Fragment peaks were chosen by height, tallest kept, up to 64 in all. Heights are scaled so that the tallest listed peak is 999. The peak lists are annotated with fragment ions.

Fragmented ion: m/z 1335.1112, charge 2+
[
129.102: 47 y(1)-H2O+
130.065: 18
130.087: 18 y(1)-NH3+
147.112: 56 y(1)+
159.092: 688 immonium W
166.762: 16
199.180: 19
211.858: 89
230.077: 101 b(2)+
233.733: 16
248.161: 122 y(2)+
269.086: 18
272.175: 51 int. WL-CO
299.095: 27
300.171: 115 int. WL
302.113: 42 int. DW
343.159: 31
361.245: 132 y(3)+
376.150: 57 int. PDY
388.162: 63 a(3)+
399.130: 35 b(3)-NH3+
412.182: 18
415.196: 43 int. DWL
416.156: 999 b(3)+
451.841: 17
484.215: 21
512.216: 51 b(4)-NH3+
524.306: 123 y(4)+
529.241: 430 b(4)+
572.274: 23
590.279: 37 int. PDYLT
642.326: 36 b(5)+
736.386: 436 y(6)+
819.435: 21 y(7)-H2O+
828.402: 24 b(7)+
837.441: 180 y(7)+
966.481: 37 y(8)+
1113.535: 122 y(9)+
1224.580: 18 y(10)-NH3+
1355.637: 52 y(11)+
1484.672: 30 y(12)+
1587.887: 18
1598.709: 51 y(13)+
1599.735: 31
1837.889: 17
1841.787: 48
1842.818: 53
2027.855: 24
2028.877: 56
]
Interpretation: NDWLIGEGWNENQFETPDYLTK
Assignment confidence: 0.99
Not ruled out: none found
Elemental formula: C121H169N29O40; Calculated monoisotopic mass: 2668.2082 Da; Error: -0.1 ppm; Matched intensity: 88%; Backbone bonds with an ion: 16 of 21; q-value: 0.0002; Source protein: Putative amidohydrolase YtcJ (ytcJ, O34355); Protein positions: 104-125; Species: Bacillus subtilis; Order not fixed by the main ion series: N1-D2, G6-E7, G8-W9, N12-Q13, P17-D18

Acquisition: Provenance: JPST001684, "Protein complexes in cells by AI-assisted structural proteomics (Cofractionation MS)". Species sampled: Bacillus subtilis subsp. subtilis str. 168. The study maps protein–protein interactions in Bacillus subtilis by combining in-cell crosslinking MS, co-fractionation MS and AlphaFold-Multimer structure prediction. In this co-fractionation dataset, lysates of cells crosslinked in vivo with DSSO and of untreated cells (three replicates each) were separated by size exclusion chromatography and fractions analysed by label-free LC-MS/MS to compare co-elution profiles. Sample details: strain: 168. Digestion protease: trypsin. The instrument was Q Exactive.